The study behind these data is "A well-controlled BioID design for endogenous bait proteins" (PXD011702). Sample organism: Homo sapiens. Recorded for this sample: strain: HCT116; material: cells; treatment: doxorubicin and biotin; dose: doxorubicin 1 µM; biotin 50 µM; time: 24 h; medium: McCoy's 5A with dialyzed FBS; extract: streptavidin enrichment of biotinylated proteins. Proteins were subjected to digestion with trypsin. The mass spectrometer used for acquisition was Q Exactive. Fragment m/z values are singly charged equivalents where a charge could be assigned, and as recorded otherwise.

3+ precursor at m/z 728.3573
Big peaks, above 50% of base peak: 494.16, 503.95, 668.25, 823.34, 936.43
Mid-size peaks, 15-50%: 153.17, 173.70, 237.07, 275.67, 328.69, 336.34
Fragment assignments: y7 (823.34), y8 +L (936.43)
Ranking:
1. VFTPEEAVNFILSCLEDEK (0.60)
Precursor neutral mass: 2182.050 Da